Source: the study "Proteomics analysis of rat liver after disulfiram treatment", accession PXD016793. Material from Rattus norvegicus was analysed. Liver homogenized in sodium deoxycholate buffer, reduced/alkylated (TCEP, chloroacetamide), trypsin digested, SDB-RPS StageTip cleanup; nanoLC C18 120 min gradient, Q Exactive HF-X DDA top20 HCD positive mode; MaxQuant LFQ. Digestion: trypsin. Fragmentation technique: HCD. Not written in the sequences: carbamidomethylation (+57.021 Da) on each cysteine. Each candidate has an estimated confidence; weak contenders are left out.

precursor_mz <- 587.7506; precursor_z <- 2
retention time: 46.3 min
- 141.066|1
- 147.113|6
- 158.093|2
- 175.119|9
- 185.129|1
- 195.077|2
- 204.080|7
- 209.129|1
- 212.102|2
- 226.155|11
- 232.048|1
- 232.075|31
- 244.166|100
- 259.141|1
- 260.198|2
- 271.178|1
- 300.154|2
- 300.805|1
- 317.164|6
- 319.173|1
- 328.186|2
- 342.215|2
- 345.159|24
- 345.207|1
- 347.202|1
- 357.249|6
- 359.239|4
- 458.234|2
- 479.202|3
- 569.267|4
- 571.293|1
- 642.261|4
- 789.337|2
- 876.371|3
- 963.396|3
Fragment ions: 158.093 is y1-NH3, 175.119 is y1, 195.077 is b2-NH3, 212.102 is b2, 319.173 is y3, 479.202 is y4, 642.261 is y5, 789.337 is y6, 876.371 is y7, 963.396 is y8
Top hit: NPSSFYCSGR (fairly confident, 90%)
Elemental formula: C49H71N15O17S
Monoisotopic mass: 1173.4873 Da
Error: -0.6 ppm
Explained intensity: 11%
Bond coverage: 7 of 9
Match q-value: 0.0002
Order taken from the database: N1-P2, S8-G9